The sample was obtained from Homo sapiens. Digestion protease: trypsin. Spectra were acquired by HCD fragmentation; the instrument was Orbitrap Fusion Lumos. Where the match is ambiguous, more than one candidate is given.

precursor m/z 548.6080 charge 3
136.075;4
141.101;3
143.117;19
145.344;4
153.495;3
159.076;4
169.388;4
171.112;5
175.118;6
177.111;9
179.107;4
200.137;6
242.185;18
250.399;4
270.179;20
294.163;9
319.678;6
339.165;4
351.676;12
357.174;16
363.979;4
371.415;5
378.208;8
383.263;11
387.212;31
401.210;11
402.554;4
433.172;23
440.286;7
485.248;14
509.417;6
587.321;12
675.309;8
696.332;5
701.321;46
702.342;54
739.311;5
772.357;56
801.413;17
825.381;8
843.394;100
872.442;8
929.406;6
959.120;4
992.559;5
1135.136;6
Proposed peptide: (cam)-IVIGM(ox)DVAASEFYR, fairly high, 85%
PTMs: carbamidomethylation on the N-terminus and oxidation on M5 | Calculated mass: 1642.8025 Da | Share of listed intensity explained: 72% | Source protein: Gamma-enolase (ENO2, P09104) | Residues: 240-253 | Species: Homo sapiens | Residues the ladder does not order: S10-E11, F12-Y13
Annotation:
* 136.075 = immonium Y
* 143.117 = a1
* 159.076 = int. AS
* 171.112 = b1
* 175.118 = y1
* 242.185 = a2
* 270.179 = b2
* 357.174 = int. DVAA
* 383.263 = b3
* 433.172 = int. IGM(ox)D
* 440.286 = b4
* 485.248 = y3
* 587.321 = b5
* 701.321 = y5
* 702.342 = b6
* 772.357 = y6
* 801.413 = b7
* 825.381 = y7-H2O
* 843.394 = y7
* 872.442 = b8